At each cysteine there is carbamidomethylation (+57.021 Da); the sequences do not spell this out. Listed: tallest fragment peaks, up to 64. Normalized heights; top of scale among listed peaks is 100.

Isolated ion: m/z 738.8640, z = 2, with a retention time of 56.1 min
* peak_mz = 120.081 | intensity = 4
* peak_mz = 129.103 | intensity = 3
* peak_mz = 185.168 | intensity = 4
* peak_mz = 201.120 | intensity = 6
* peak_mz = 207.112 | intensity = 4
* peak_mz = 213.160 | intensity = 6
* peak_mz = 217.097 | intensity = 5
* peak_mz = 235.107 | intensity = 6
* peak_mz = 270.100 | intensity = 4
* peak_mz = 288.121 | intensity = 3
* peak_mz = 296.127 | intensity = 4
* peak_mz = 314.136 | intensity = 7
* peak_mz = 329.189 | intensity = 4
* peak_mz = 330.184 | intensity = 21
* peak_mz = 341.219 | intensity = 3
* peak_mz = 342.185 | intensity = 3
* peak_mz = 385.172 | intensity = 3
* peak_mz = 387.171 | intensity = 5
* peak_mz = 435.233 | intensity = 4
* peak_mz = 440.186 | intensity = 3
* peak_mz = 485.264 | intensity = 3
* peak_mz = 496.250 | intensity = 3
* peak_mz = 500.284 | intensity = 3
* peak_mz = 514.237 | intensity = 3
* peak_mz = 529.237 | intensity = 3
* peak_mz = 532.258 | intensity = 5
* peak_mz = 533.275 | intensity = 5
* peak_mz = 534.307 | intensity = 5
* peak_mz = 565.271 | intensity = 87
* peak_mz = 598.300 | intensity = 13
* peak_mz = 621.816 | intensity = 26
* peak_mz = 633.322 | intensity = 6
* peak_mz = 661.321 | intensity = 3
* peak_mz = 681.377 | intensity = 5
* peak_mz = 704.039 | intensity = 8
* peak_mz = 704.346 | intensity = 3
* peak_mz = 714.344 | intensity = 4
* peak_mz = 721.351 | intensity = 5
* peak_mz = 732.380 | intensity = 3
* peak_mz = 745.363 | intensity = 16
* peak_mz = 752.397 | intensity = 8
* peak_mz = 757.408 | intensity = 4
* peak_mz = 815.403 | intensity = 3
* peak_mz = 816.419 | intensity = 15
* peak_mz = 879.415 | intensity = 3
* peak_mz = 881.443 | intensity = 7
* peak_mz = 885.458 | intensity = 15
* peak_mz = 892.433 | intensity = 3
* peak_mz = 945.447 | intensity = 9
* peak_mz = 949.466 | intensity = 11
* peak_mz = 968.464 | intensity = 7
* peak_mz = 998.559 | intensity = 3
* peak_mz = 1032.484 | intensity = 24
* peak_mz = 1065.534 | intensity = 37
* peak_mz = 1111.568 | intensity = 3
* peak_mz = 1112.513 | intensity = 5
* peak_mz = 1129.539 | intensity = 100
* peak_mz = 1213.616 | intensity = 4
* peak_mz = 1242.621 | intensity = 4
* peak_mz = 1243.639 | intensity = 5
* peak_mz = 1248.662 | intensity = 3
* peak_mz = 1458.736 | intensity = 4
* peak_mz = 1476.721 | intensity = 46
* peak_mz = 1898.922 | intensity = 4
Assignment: FSLPSEAFYM[Oxidation]IR
Confidence: very strong, 99%
Other candidates: none found
Monoisotopic mass: 1475.7119 Da
Precursor mass error: +1.1 ppm
Bond coverage: 8 of 11
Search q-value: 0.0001
Neutral mass: 1475.713 Da
Order taken from the database: F1-S2, M10-R12
Matched peaks: 120.081 -> immonium F | 207.112 -> a(2) | 217.097 -> b(2)-H2O | 235.107 -> b(2) | 288.121 -> int(SEA) | 314.136 -> int(PSE) | 330.184 -> b(3)-H2O | 385.172 -> int(PSEA) | 435.233 -> y(3) | 533.275 -> y(9)-CH4SO^2+ | 534.307 -> y(4)-CH4SO | 565.271 -> y(9)^2+ | 598.300 -> y(4) | 621.816 -> y(10)^2+ | 633.322 -> a(6) | 661.321 -> b(6) | 714.344 -> b(7)-H2O | 745.363 -> y(5) | 816.419 -> y(6) | 879.415 -> b(8) | 945.447 -> y(7) | 1032.484 -> y(8) | 1065.534 -> y(9)-CH4SO | 1112.513 -> y(9)-NH3 | 1129.539 -> y(9) | 1242.621 -> y(10) | 1476.721 -> prec

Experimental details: For digestion, trypsin was used.